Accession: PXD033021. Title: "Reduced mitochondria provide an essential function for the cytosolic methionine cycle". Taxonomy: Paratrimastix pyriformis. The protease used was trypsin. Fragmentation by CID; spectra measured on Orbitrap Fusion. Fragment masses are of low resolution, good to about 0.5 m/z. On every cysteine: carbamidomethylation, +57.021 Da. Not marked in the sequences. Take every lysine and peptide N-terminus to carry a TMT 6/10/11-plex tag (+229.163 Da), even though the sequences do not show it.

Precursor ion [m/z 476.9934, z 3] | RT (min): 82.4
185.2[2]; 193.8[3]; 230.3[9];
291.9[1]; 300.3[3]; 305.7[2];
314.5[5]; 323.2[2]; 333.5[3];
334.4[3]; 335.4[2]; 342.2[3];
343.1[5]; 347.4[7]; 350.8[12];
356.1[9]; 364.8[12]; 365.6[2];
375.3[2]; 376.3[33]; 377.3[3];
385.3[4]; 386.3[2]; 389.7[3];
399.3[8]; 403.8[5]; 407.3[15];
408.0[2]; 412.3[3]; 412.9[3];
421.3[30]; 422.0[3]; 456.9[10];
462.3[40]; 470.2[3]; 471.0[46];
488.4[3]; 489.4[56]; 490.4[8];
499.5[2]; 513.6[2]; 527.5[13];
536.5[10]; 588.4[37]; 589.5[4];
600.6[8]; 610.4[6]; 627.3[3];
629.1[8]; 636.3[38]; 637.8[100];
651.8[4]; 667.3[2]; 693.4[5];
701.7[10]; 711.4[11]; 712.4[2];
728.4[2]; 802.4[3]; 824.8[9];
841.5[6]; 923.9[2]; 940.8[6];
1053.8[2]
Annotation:
| m/z | ion |
|---|---|
| 376.3 | y(1) +K |
| 489.4 | y(2) +L |
| 588.4 | y(3) +V |
| 193.8 | b(1)(2+) +R |
| 499.5 | b(2) +L |
| 728.4 | b(4) +QT |
| 364.8 | b(4)(2+) |
| 841.5 | b(5) +L |
| 421.3 | b(5)(2+) |
| 1053.8 | b(7) +VL |
| 527.5 | b(7)(2+) |
| 456.9 | y(6)-H2O(2+) |
| 610.4 | b(3)-NH3 |
| 711.4 | b(4)-NH3 |
| 356.1 | b(4)-H2O(2+) or b(4)-NH3(2+) |
| 377.3 | y(1) iso1 |
| 490.4 | y(2) iso1 |
| 589.5 | y(3) iso1 |
| 712.4 | b(4)-NH3 iso1 |
Interpretation: RLQTLVLK, probability 99%
Error: -0.7 ppm
Intensity explained: 38%
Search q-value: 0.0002
Source protein: 40S ribosomal protein S9-2 (PAPYR_5108, A0ABQ8UIJ8)
Position in protein: 105-112
Observed mass: 1427.958 Da
Residues whose order the peaks leave open: Q3-T4